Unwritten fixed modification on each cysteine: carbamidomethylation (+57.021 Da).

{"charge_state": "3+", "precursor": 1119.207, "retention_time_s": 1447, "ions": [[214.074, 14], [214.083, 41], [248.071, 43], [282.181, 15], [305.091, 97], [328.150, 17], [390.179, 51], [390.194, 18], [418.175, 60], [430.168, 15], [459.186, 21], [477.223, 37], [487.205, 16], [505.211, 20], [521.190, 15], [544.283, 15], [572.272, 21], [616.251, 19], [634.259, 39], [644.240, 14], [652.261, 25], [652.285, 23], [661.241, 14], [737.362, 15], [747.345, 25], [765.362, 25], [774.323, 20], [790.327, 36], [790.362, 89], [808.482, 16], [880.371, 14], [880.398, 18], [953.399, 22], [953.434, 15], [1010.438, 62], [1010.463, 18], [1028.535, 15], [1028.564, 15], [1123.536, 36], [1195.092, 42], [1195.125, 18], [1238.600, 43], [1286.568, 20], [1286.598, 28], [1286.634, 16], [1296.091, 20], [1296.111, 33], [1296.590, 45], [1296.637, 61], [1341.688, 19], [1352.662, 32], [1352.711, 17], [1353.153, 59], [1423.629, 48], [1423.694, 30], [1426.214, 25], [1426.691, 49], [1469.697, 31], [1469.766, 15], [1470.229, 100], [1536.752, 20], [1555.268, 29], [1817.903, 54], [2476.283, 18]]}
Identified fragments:
mz,ion
248.071,b2
282.181,int. PIA
305.091,b3
328.150,int. PTE
390.179,a4
390.194,y3
418.175,b4
477.223,y4
487.205,b5-H2O
505.211,b5
572.272,int. PTEML
634.259,b6-H2O
652.285,b6
737.362,a7
747.345,b7-H2O
765.362,b7
790.362,y7
880.398,b8
953.434,y8
1010.438,y9
1123.536,y10
1195.092,y21 2+
1238.600,y22 2+
1286.598,y11
1296.111,y23 2+
1352.662,y24 2+
1353.153,y24 2+ iso1
1423.629,y12
1426.214,y25 2+
1469.697,y26 2+
1536.752,y13
1817.903,y16
Peptide candidates: {"SCGISFLDSPTEMLPIALHYLGYPTDSQDK": "secure"}
Elemental formula: C149H227N35O49S2
Intensity explained: 59%
Cleavages seen: 18 of 29
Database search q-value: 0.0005
Residues whose order the peaks leave open: S1-C2, P10-L14, P15-A17, P24-D26, Q28-K30

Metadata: The specimen is from Pseudomonas syringae. Conditions of this sample: material: culture supernatant (secretome); medium: hrp-inducing minimal medium (HIM). The protease here was trypsin. Acquired on TripleTOF 5600.